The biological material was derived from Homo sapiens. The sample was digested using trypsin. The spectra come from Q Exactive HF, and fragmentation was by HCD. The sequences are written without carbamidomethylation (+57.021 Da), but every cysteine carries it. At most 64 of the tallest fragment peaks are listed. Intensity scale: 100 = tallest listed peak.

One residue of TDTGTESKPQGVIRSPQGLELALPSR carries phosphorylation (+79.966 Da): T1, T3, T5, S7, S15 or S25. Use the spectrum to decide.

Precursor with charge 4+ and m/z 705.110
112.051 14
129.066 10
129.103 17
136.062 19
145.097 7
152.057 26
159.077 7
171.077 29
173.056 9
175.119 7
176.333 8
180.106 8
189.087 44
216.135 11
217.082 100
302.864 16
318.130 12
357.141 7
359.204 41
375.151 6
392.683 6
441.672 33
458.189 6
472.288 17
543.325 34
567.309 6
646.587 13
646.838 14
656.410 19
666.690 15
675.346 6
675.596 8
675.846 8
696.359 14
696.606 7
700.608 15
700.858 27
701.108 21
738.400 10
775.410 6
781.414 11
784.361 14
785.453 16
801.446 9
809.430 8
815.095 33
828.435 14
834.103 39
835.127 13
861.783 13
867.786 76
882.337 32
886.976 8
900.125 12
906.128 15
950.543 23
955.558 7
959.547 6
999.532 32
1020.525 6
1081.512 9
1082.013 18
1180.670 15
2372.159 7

S15 fits y18^3 at 666.690, y16^2 at 886.976 and y18^2 at 999.532; the alternative, S7, fails to. The modification must be on S15, not on T5, to fit y18^3 at 666.690, y21^3 at 781.414 and y18^2 at 999.532. S15 accounts for y3 at 359.204, y5 at 543.325 and y6 at 656.410, which S25 cannot do. With the modification at S15, the peptide reads TDTGTESKPQGVIRS[Phospho]PQGLELALPSR.

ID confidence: almost certain
Annotation: 159.077 internal TG; 175.119 y1; 180.106 y3^2; 189.087 a2; 216.135 internal SK; 217.082 b2; 318.130 b3; 357.141 b4-H2O; 359.204 y3; 375.151 b4; 458.189 b5-H2O; 472.288 y4; 543.325 y5; 656.410 y6; 666.690 y18^3; 700.608 p-H2O^4; 700.858 p-NH3^4; 701.108 p-NH3^4+i; 738.400 y20^3; 781.414 y21^3; 785.453 y7; 815.095 y22^3; 834.103 y23^3; 867.786 y24^3; 886.976 y16^2; 906.128 y25^3; 950.543 y18-H3PO4^2; 955.558 y9; 999.532 y18^2; 1081.512 b20^2; 1082.013 b20^2+i; 1180.670 y11